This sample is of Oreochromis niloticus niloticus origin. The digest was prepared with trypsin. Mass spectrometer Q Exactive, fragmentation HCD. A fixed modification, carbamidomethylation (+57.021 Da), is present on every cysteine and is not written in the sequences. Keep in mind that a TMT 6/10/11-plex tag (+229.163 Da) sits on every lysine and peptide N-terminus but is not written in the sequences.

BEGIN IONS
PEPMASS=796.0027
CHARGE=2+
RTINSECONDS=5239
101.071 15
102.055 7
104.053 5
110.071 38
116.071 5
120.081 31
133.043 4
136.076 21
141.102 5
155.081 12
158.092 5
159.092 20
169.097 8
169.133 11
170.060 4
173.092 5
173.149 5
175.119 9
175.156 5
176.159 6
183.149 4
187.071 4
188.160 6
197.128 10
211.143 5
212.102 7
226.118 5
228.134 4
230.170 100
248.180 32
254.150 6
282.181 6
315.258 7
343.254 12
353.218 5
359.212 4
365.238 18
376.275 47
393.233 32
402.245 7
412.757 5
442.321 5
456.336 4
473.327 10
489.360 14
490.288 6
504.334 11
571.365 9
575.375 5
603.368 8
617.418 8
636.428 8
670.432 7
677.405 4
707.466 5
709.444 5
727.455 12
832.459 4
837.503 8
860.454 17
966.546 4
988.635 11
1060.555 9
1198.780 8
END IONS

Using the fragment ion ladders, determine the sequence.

For the precursor at m/z 796.0027 in charge state 2+, the neutral mass is 1589.991 Da.

y ladder, starting at 19.018 for water plus a proton, read from the C-terminus:
y1 376.275: +357.257 = K(+229.16)
y2 489.360: +113.085 = L/I
y3 636.428: +147.068 = F
y4 707.466: +71.038 = A
y? 988.635: +281.169 = a stretch that the mass alone does not identify
y? 1198.780: +210.145 = a mass that would fit L/I + P
How far from the last y ion to MH+? 392.22 = Y with the terminal +229.16

b series from the N-terminal end, starting value H+ (1.007):
b1 393.233: +392.226 = Y with the terminal +229.16
b2 490.288: +97.055 = P
b3 603.368: +113.080 = L/I

These steps get as far as YPL[gap 281.169]AFLK, leaving the gaps open. Mass does not tell L from I, so L stands for either.

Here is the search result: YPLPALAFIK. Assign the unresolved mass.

PAL weighs 281.174, for the gap of 281.169.
Total: 1589.995 Da calculated, 1589.991 Da from the precursor.

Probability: 0.99
Marked peaks: 230.170 whole tag | 376.275 y1 | 393.233 b1 | 120.081 F immonium | 136.076 Y immonium | 365.238 a1 | 489.360 y2 | 988.635 y7 | 1198.780 y9 | 603.368 b3 | 636.428 y3 | 282.181 LPA internal | 490.288 b2 | 353.218 PALA internal | 707.466 y4 | 575.375 a3